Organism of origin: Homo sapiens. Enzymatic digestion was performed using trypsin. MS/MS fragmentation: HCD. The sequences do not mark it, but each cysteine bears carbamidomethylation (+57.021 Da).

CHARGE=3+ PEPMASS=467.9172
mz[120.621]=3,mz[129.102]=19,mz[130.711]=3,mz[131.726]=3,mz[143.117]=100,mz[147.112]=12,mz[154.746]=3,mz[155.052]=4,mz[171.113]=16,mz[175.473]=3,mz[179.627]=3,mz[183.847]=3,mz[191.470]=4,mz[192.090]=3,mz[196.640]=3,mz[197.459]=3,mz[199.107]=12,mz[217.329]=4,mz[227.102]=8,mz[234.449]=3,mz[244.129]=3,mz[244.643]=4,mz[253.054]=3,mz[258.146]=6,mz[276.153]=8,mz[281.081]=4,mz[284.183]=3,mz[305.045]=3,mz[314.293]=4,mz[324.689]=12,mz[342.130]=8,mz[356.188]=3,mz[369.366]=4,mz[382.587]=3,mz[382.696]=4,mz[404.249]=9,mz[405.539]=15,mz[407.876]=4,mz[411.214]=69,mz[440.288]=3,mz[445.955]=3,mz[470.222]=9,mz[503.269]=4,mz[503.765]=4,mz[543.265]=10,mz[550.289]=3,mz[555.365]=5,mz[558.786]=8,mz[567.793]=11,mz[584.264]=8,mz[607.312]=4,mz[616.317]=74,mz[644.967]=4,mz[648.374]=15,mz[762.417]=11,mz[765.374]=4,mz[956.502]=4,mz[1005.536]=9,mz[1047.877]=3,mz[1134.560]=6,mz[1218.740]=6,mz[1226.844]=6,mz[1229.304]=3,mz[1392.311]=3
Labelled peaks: y1 (147.112), y2 (276.153), y3 (404.249), y5 (648.374), y5^2+ (324.689), y6 (762.417), y8 (1005.536), y8^2+ (503.269), y9 (1134.560), y9^2+ (567.793), y10^2+ (616.317), y10^3+ (411.214), b2 (171.113), y1-H2O (129.102), y2-H2O (258.146), y9-H2O^2+ (558.786), y10-H2O^2+ (607.312), a2 (143.117), PE-CO internal (199.107), PE internal (227.102), DK internal (244.129), PED internal (342.130), PEDK internal (470.222), PEDKN internal (584.264)
Match: GIPEDKNPFKEK
Conf.: near certain
Calculated mass: 1400.7300 Da
Precursor error: -0.1 ppm
Explained intensity: 73%
Bonds covered: 8 of 11
Neutral mass: 1400.730 Da